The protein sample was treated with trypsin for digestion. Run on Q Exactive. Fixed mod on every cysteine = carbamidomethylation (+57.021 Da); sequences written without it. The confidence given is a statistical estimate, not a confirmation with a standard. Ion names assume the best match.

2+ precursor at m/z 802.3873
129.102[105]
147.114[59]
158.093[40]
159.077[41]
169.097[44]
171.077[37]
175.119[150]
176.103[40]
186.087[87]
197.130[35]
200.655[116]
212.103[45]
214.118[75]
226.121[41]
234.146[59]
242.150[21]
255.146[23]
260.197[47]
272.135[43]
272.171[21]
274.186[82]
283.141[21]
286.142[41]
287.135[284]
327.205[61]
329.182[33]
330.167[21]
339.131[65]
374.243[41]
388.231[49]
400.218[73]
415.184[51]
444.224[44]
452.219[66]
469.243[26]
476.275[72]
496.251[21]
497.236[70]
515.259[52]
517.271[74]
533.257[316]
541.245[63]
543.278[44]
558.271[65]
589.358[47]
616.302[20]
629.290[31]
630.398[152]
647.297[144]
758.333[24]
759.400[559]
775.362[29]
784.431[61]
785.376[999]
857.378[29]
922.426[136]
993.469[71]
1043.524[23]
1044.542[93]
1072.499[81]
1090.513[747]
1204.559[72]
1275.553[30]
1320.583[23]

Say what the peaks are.
147.11 (y1); 234.15 (y2); 533.26 (y5); 647.30 (y6); 775.36 (y7); 922.43 (y8); 993.47 (y9); 497.24 (y9(2+)); 1090.51 (y10); 1204.56 (y11); 159.08 (b2); 287.14 (b3); 400.22 (b4); 129.10 (y1-H2O); 629.29 (y6-H2O); 758.33 (y7-NH3); 1072.50 (y10-H2O); 496.25 (b5-H2O); 283.14 (internal-NPA); 444.22 (internal-PAFQ); 558.27 (internal-PAFQN)

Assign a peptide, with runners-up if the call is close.
TGQLNPAFQNPSDSK 99%

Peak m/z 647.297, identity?
Assignment for m/z 647.297: y6, i.e. the last 6 residues (NPSDSK), charge 1+.